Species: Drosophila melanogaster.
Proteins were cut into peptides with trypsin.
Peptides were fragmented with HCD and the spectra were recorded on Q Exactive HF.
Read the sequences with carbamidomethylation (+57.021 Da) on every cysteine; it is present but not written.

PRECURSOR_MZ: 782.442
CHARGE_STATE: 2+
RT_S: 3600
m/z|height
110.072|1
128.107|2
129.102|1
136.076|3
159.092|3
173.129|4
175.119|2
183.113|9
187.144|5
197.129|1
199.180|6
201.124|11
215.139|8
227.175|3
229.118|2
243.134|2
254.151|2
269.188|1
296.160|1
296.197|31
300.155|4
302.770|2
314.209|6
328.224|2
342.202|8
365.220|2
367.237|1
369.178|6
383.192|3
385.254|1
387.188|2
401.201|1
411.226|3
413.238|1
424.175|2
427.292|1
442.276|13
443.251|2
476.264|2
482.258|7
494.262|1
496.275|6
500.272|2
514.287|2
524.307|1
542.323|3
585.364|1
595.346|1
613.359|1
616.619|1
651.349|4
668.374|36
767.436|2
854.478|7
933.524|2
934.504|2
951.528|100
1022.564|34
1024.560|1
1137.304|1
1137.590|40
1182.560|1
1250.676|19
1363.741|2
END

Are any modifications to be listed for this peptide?
No modification to report.

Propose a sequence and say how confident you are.
* VTILDAPSVPEGPLR (confidence 99%)

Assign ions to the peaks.
173.13 = a2+; 175.12 = y1+; 183.11 = b2-H2O+; 187.14 = internal-TI-CO; 197.13 = internal-VP; 199.18 = internal-IL-CO; 201.12 = b2+; 215.14 = internal-TI; 227.18 = internal-IL; 229.12 = internal-LD; 296.20 = b3-H2O+; 300.16 = internal-LDA; 314.21 = b3+; 328.22 = internal-TIL; 342.20 = internal-ILD; 383.19 = internal-VPEG; 385.25 = y3+; 413.24 = internal-ILDA; 427.29 = b4+; 442.28 = y4+; 443.25 = internal-TILD; 476.26 = y9++; 494.26 = internal-PEGPL; 524.31 = b5-H2O+; 542.32 = b5+; 585.36 = a6+; 595.35 = b6-H2O+; 613.36 = b6+; 651.35 = y6-NH3+; 668.37 = y6+; 767.44 = y7+; 854.48 = y8+; 933.52 = y9-H2O+; 934.50 = y9-NH3+; 951.53 = y9+; 1022.56 = y10+; 1137.59 = y11+; 1250.68 = y12+; 1363.74 = y13+

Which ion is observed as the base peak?
m/z 951.528, ion y9+, the last 9 residues (PSVPEGPLR), charge 1+.

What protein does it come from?
Bent, isoform F (bt, D1YSG0), residues 5364 to 5378.